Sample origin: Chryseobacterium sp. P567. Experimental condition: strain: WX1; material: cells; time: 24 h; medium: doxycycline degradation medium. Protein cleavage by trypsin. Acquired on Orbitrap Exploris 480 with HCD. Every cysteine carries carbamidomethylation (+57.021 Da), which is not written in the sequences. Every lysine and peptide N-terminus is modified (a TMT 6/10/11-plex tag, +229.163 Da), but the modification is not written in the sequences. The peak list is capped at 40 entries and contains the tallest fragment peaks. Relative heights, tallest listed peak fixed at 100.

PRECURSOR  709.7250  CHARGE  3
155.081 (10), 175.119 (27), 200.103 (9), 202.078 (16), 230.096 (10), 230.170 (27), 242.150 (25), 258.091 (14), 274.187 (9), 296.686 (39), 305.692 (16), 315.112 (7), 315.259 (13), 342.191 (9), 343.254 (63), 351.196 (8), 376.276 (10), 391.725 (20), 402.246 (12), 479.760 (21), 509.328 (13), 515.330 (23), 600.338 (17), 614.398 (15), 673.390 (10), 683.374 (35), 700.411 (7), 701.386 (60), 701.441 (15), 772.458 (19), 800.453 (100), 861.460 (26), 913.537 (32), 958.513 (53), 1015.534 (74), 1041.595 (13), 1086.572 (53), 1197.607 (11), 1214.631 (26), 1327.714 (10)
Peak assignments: internal GP = 155.081 | y1 = 175.119 | internal QA = 200.103 | internal PC-CO = 230.096 | intact tag = 230.170 | internal IQ = 242.150 | internal PC = 258.091 | y2 = 274.187 | internal GPC = 315.112 | a1 = 315.259 | b1 = 343.254 | y3 = 402.246 | y8++ = 479.760 | y4 = 515.330 | b3 = 600.338 | y5 = 614.398 | a4 = 673.390 | b4-H2O = 683.374 | b4 = 701.386 | a5 = 772.458 | b5 = 800.453 | y7 = 861.460 | b6 = 913.537 | y8 = 958.513 | y9 = 1015.534 | b7 = 1041.595 | y10 = 1086.572 | y11-NH3 = 1197.607 | y11 = 1214.631 | y12 = 1327.714
First choice: IPCTVIQAGPCSVLQVR (99%)
Mods: only the fixed ones
Molecular formula: C89[13C]4H160N25[15N]O26S2
Calculated monoisotopic mass: 2126.1543 Da
Mass error: -0.5 ppm
Matched intensity: 84%
Cleavages seen: 14 of 16
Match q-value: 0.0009
Termini: one end was not made by the enzyme
Order not shown by the fragments: P2-C3, C11-S12